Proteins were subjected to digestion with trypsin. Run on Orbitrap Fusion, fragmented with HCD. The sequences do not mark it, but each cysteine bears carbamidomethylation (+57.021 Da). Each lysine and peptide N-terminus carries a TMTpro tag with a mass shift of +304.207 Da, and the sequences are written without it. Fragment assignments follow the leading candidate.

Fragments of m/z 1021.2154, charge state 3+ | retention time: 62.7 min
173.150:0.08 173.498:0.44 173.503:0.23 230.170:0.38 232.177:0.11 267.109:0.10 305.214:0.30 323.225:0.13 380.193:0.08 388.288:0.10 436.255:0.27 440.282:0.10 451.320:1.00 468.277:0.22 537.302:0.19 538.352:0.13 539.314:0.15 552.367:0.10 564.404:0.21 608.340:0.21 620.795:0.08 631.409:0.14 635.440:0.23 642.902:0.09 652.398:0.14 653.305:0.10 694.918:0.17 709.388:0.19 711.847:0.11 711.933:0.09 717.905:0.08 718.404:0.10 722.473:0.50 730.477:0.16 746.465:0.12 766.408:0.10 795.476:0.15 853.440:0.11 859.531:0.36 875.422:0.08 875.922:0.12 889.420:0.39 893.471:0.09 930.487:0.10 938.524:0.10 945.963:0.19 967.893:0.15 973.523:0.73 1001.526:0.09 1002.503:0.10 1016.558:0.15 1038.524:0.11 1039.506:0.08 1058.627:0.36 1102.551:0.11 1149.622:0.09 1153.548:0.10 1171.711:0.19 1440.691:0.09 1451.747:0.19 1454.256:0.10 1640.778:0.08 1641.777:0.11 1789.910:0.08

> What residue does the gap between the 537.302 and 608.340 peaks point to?
The spacing comes out at 71.038. That corresponds to alanine (A), residue mass 71.037.

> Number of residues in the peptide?
24 amino acid residues.

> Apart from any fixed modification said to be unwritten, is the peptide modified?
Nope.

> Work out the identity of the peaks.
int. EH at 267.109, intact tag at 305.214, int. EHL at 380.193, b1+ at 436.255, y1+ at 451.320, b2+ at 537.302, y2+ at 564.404, b3+ at 608.340, y3+ at 635.440, y9++ at 642.902, b4+ at 709.388, y4+ at 722.473, b5+ at 766.408, b6+ at 853.440, y5+ at 859.531, b15++ at 889.420, b16++ at 945.963, b17++ at 1002.503, b8+ at 1039.506, y7+ at 1058.627, b9+ at 1153.548, y8+ at 1171.711, b12+ at 1440.691, b14+ at 1640.778, b14+ isotope at 1641.777

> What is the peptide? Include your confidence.
MTATGSGENSTVAEHLIAQHSAIK
Chance of being right: 0.99

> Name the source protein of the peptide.
COP9 signalosome complex subunit 6 (Cops6, A0ABK0LM17), residues 252 to 275 (other genes whose proteins hold it: 1).

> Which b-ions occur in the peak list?
b1, b2, b3, b4, b5, b6, b8, b9, b12, b14, b15, b16 and b17.

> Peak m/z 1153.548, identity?
The peak at m/z 1153.548 comes from b9+, that is, the first 9 residues (MTATGSGEN), charge 1+.